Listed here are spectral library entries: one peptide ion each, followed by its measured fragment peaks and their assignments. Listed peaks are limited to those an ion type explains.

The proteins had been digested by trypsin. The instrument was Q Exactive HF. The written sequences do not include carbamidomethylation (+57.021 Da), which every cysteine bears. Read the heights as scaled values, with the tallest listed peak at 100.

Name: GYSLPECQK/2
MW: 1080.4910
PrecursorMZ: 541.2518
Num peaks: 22
129.102 24 y1-H2O
130.087 4 y1-NH3
136.076 50 Y immonium
147.113 6 y1
193.097 81 a2
221.092 34 b2
227.102 6 internal PE
275.170 4 y2
289.098 4 internal CQ
290.114 43 b3-H2O
308.125 25 b3
331.153 14 y5++
387.134 9 internal PEC
403.200 5 b4-H2O
418.175 4 y3-NH3
435.201 19 y3
515.192 9 internal PECQ
564.247 9 y4
644.277 3 y5-NH3
661.298 100 y5
774.387 7 y6
861.417 18 y7
Assignment confidence: 99%

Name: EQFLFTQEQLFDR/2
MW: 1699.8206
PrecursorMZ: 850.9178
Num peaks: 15
120.081 100 F immonium
175.119 63 y1
233.166 16 internal FL-CO
240.098 59 b2-H2O
258.109 58 b2
261.160 17 internal FL
387.165 51 b3-H2O
405.176 28 b3
807.399 28 y6
842.410 19 p-NH3++
935.467 33 y7
1036.507 87 y8
1183.579 93 y9
1296.659 43 y10
1443.726 37 y11
Assignment confidence: 99%